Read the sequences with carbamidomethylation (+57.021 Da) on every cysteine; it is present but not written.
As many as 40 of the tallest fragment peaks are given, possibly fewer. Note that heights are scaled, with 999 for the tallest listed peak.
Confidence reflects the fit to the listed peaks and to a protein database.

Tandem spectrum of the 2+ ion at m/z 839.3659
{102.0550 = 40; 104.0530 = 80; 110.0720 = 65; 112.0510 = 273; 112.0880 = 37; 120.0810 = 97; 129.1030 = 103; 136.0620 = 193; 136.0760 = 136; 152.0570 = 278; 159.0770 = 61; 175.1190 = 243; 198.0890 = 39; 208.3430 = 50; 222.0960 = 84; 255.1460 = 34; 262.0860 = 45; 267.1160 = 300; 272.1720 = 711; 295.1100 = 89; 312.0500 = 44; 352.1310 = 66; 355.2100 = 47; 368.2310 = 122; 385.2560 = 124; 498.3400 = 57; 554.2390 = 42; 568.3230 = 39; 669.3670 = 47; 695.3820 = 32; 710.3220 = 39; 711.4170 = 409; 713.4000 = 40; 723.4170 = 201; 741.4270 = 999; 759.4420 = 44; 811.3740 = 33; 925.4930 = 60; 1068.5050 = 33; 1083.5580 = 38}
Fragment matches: [(175.1190, "y1"), (272.1720, "y2"), (554.2390, "y4"), (710.3220, "y6"), (811.3740, "y7"), (295.1100, "b2"), (352.1310, "b3"), (255.1460, "y2-NH3"), (355.2100, "y3-H3PO4"), (713.4000, "y7-H3PO4"), (267.1160, "a2"), (104.0530, "imm M"), (112.0880, "imm R-NH3"), (136.0760, "imm Y")]
Candidate: MYGTGTGAQTGVTT(+79.97)PR
Conf.: 98%
Modifications: phosphorylation on T14 | Molecular formula: C66H109N20O27PS | Calculated monoisotopic mass: 1676.7229 Da | Precursor error: -3.4 ppm | Cleavages seen: 7 of 15 | Protein: Fatty acid synthase subunit beta (cel-2, V5IMJ4) | Position in protein: 1-16 | Taxon: Neurospora crassa | Precursor neutral mass: 1676.717 Da | Order not fixed by the main ion series: M1-Y2, T4-Q9, G11-V12, T13-T14

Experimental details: The sample was sourced from Neurospora crassa. Protease: trypsin. The spectra were recorded on Q Exactive.